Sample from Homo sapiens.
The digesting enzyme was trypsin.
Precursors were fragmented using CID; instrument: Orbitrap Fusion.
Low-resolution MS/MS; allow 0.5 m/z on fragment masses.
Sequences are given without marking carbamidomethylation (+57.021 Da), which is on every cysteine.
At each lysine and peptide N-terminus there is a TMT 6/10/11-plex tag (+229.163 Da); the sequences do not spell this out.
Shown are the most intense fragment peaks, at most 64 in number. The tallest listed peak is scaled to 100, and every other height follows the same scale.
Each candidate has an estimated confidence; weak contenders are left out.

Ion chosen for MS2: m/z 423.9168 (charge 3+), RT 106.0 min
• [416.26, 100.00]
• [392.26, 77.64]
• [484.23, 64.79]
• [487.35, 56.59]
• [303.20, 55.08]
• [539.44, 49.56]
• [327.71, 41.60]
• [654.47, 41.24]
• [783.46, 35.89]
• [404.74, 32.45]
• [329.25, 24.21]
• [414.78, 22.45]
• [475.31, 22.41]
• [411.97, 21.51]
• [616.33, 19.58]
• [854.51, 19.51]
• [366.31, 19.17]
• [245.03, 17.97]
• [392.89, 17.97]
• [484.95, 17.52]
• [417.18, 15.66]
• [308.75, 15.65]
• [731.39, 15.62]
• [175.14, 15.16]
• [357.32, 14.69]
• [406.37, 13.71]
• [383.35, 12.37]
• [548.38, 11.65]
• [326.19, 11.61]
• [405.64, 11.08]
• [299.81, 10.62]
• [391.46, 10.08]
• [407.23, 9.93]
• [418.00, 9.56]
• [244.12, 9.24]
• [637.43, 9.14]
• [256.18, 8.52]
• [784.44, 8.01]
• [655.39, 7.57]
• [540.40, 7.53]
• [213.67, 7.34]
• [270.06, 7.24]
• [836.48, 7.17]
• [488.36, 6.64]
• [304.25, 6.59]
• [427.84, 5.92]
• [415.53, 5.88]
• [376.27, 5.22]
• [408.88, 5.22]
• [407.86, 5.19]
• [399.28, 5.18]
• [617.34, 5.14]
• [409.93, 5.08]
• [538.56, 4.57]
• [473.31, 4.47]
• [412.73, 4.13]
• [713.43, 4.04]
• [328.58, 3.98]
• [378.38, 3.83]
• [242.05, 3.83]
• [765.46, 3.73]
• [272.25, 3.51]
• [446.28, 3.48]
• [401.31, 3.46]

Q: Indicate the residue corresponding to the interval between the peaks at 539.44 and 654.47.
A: The gap is 115.03, which matches aspartate (D), residue mass 115.03.

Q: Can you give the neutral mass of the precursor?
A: Evaluating 3 × (m/z − 1.00728) gives 1268.729 Da.

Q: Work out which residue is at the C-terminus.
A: The residue is arginine (R).

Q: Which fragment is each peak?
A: 175.14 = y1; 244.12 = y4(2+); 299.81 = y5-H2O(2+); 303.20 = y2; 308.75 = y5(2+); 327.71 = b4(2+); 329.25 = b1; 357.32 = y6-H2O(2+); 366.31 = y6(2+); 383.35 = b5-H2O(2+); 392.26 = b5(2+); 399.28 = y3-NH3; 416.26 = y3; 417.18 = y3+i; 427.84 = b6(2+); 475.31 = b7-H2O(2+); 484.23 = b7(2+); 487.35 = y4; 488.36 = y4+i; 539.44 = b3; 540.40 = b3+i; 548.38 = b8(2+); 616.33 = y5; 617.34 = y5+i; 654.47 = b4; 655.39 = b4+i; 731.39 = y6; 765.46 = b5-H2O; 783.46 = b5; 784.44 = b5+i; 836.48 = b6-H2O; 854.51 = b6

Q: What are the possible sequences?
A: VPLDEALQR [high]

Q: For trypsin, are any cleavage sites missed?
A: Count: 0.

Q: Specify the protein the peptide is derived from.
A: Plectin (PLEC, Q15149), residues 4543 to 4551.

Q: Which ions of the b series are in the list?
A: b1, b3, b4, b5, b6, b7 and b8.

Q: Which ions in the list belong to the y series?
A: y1, y2, y3, y4, y5 and y6.